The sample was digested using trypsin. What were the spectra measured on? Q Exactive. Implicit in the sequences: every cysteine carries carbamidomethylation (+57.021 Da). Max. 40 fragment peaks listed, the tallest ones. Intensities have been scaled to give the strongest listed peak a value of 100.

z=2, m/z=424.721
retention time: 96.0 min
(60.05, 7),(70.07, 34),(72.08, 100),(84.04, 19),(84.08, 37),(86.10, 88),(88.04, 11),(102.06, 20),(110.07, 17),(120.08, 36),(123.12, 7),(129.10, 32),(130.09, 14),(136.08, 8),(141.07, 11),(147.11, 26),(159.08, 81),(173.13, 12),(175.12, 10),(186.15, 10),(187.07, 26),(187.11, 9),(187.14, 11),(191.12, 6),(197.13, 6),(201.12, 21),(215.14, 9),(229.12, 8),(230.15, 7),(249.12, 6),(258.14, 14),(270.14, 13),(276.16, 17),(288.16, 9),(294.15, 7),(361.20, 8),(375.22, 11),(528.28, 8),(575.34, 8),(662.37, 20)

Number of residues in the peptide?
Residue count: 8.

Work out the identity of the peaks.
- 147.11: y1 +K
- 276.16: y2 +E
- 375.22: y3 +V
- 575.34: y5 +SL
- 662.37: y6 +S
- 187.07: b2 +DA
- 129.10: y1-H2O
- 130.09: y1-NH3
- 258.14: y2-H2O
- 88.04: a1
- 159.08: a2
- 173.13: int(SL-CO)
- 201.12: int(SL)
- 229.12: int(VE)
- 270.14: int(SSL-H2O)
- 288.16: int(SSL)
- 60.05: imm(S)
- 72.08: imm(V)
- 84.04: imm(E-H2O)
- 84.08: imm(K-NH3)
- 86.10: imm(L/I)
- 102.06: imm(E)

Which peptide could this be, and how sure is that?
#1 DASSLVEK (prob. 99%)

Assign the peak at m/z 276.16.
The ion y2 gives the peak at m/z 276.16; it corresponds to the last 2 residues (EK), charge 1+.

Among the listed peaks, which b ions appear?
b2.